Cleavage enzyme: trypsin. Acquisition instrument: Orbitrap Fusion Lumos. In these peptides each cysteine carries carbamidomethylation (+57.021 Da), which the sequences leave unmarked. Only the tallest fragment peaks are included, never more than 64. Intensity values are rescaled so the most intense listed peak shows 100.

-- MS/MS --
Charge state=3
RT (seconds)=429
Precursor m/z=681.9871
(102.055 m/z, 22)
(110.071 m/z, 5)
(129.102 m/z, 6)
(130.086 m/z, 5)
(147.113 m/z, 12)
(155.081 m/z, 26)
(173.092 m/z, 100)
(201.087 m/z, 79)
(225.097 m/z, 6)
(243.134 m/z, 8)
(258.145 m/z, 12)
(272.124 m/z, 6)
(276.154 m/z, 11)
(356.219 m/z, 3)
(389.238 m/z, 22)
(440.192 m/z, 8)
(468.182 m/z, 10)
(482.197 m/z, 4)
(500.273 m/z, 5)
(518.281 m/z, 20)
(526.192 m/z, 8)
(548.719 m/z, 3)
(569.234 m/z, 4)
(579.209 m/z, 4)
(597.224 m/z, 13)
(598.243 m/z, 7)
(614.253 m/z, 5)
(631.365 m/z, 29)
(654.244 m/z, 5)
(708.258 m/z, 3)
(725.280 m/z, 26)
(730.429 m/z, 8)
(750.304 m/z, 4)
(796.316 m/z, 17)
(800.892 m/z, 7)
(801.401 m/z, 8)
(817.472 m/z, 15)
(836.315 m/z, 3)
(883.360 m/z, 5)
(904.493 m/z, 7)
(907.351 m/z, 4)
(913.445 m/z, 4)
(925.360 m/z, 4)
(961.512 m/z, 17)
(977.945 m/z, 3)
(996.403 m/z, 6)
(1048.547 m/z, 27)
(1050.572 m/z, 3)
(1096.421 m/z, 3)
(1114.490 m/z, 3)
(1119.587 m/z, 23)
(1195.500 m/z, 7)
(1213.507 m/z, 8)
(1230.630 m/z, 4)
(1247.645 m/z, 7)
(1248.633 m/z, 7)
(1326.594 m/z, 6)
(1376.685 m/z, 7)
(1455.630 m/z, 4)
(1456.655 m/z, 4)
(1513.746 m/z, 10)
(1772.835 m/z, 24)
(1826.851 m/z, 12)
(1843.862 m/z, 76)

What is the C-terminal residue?
Lysine [K].

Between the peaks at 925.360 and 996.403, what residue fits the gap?
The step is 71.043; alanine (A) has residue mass 71.037 and matches it.

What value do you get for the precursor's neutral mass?
From (m/z − 1.00728) × 3 we get 2042.939 Da.

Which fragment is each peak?
y1 +K 147.11; y2 +E 276.15; y3 +L 389.24; y4 +E 518.28; y5 +L 631.37; y6 +V 730.43; y7 +S 817.47; y8 +S 904.49; y9 +G 961.51; y10 +S 1048.55; y11 +A 1119.59; y12 +Q 1247.65; y13 +E 1376.69; y14 +H 1513.75; y15 2+ +S 800.89; y17 +GD 1772.84; y18 +A 1843.86; b2 +AE 201.09; b3 +A 272.12; b9 925.36; b10 +A 996.40; y1-H2O 129.10; y1-NH3 130.09; y2-H2O 258.15; y4-H2O 500.27; y12-NH3 1230.63; y18-NH3 1826.85; y19-H2O 2+ 977.95; b9-H2O 907.35; a2 173.09; internal SH 225.10; internal LE 243.13; internal LEL 356.22; internal SHEQ 482.20; immonium E 102.06; immonium H 110.07

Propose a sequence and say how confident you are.
AEAGDSHEQASGSSVLELEK
Match probability: 0.99
Next best: none in contention

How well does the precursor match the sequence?
Theory gives m/z 681.9870; the error is then +0.1 ppm.

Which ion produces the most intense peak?
m/z 173.092 represents a2, namely the first 2 residues (AE), charge 1+, minus CO.